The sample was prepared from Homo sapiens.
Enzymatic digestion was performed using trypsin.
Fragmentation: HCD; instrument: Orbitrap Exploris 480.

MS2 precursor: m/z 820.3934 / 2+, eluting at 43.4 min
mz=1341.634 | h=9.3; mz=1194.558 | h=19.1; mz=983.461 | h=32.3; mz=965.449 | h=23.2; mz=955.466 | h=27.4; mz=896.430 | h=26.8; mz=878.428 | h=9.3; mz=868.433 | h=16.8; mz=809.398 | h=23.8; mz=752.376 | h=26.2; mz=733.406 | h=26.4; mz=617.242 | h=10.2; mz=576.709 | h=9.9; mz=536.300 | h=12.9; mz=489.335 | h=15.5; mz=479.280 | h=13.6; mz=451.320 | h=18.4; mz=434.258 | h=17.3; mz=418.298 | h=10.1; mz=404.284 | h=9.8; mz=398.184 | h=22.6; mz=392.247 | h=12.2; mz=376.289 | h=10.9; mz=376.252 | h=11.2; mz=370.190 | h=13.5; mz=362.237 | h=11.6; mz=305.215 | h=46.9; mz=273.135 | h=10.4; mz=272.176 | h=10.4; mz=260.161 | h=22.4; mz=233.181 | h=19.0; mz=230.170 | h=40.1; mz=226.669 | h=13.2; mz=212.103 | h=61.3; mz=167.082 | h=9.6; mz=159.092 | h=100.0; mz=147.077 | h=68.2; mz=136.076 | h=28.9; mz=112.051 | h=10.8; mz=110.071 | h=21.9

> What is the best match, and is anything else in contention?
(tmtpro)-SSGSEGSSPNWLQ
Est. probability: 99%

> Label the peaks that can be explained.
- y1, 147.077
- immonium W, 159.092
- internal-PN, 212.103
- y2, 260.161
- cleaved tag, 305.215
- b1, 392.247
- internal-PNW, 398.184
- b2, 479.280
- b3, 536.300
- b5, 752.376
- b6, 809.398
- a7, 868.433
- b7, 896.430
- a8, 955.466
- b8-H2O, 965.449
- b8, 983.461
- b10, 1194.558